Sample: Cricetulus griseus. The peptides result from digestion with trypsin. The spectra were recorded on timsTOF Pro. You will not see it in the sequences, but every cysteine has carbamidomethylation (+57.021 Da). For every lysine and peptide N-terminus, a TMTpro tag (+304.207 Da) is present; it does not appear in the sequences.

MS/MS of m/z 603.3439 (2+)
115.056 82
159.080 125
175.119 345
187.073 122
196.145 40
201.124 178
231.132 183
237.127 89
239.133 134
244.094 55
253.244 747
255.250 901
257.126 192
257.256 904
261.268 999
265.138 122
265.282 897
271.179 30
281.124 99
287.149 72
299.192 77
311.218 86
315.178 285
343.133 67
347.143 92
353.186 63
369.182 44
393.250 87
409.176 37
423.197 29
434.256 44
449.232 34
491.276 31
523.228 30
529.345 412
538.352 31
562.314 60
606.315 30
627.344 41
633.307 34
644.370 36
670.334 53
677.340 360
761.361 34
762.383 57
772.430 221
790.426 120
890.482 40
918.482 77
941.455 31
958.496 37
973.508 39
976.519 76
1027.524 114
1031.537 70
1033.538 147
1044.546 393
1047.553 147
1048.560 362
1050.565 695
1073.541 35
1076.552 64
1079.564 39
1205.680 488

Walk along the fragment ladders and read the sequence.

For precursor m/z 603.3439 and charge 2+: neutral mass 1204.673 Da.

Beginning at water plus a proton (19.018), read the y ions from the C-terminus:
y1 175.119: +156.101 = R
y ion 529.345: +354.226 = an unresolved gap
y ion 644.370: +115.025 = D
y ion 772.430: +128.060 = perhaps Q, or A + G (order unknown)
Between the last y ion and the whole peptide (MH+): 433.25 = E with the terminal +304.21

b-ion ladder, read starting at the N-terminus, from a single proton (1.007):
b1 434.256: +433.249 = E with the terminal +304.21
b2 491.276: +57.020 = G
b3 562.314: +71.038 = A
b4 677.340: +115.026 = D
b5 790.426: +113.086 = L/I
b6 918.482: +128.056 = Q
Whole peptide (MH+, less water) minus the last b ion: 269.19 = perhaps L/I + R (order unknown)

Given the precursor mass, the b ion at 918.482 and the y ion at 175.119 break bonds that are 113.09 apart: L/I

Matched to EGADLQLR, 1204.674 Da calc. These steps cannot tell L from I.

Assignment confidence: high
Fragment ions:
y1 +R: 175.119
y4 +LQL: 529.345
y5 +D: 644.370
y7 +GA: 772.430
b1 +E: 434.256
b2 +G: 491.276
b3 +A: 562.314
b4 +D: 677.340
b5 +L: 790.426
b6 +Q: 918.482
y2-NH3: 271.179
y5-NH3: 627.344
a6: 890.482
p: 1205.680